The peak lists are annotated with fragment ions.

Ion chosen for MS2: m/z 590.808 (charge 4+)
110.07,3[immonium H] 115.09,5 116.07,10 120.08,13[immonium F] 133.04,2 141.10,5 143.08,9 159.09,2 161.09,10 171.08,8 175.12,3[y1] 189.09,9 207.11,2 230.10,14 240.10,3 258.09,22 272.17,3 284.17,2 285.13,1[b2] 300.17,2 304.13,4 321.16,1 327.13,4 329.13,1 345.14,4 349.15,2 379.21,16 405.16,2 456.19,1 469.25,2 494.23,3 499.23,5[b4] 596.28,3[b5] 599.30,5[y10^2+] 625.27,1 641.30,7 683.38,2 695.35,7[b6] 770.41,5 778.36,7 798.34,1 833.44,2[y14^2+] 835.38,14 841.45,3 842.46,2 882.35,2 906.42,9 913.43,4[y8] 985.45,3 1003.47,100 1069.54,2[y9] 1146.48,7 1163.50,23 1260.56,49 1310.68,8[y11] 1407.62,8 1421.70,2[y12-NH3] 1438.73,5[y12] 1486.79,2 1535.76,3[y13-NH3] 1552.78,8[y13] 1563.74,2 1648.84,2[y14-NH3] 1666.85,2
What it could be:
* HFVDPVLNQLQRPPQETGER [0.99]
Elemental formula: C103H162N32O32
Order not shown by the fragments: H1-F2, V3-D4, P13-E19

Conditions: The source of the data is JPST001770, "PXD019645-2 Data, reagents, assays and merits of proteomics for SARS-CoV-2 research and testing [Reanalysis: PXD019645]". The digestion used trypsin. The instrument in this experiment was Orbitrap Fusion Lumos.